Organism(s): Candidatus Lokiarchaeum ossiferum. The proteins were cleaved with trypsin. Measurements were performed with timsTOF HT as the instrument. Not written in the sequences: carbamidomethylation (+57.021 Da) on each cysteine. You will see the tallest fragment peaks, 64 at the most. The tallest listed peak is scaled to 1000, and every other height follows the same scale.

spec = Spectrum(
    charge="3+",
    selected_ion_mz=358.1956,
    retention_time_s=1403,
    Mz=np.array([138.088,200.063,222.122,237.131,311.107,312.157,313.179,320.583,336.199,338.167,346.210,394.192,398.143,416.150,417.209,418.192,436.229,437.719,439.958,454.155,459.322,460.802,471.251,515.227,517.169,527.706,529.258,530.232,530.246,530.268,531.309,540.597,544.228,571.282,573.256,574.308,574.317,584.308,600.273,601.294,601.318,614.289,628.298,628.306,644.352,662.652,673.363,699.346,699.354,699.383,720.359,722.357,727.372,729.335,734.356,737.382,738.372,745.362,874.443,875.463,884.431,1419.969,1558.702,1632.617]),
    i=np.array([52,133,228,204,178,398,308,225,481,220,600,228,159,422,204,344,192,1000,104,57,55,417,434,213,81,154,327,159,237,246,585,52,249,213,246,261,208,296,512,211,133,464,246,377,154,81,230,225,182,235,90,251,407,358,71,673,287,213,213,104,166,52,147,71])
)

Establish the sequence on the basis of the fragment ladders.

Neutral mass 1071.565 Da (precursor m/z 358.1956, 3+).

y ladder as read from the C-terminus, with water plus a proton (19.018) as the base:
y ion 346.210: +327.192 = a gap, not read here
y ion 574.317: +228.107 = a gap that may be D + L/I, or E + V, or M + P (this step gives no order)
y ion 737.382: +163.065 = Y
y ion 874.443: +137.061 = H
Going from the last y ion to the whole peptide (MH+): 198.13 = perhaps V + V

The b ions, taken from the N-terminus, build up from a proton (1.007):
b ion 336.199: +335.192 = a gap, not read here
b ion 614.289: +278.090 = a gap that may be D + Y, or F + M, or M + M(+15.99) (this step gives no order)
b ion 727.372: +113.083 = L/I
What remains between the final b ion and the whole peptide (MH+, less water)? 327.19 = a gap, not read here

From b 614.289, y 574.317 and the neutral mass: 115.03 = D

These singly charged ions give only part of the sequence: <198.13>HYDL<327.192>. Leu and Ile weigh the same, so both are written L.

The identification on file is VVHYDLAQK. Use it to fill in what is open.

Gap 198.13 -> VV (198.137)
Gap 327.192 -> AQK (327.191)
Total: 1071.571 Da calculated, 1071.565 Da from the precursor.

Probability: 0.99
Ions assigned: 138.09 y2^2+ | 336.20 b3 | 346.21 y3 | 437.72 y7^2+ | 574.32 y5 | 614.29 b5 | 699.38 a6 | 720.36 y6-NH3 | 727.37 b6 | 737.38 y6 | 874.44 y7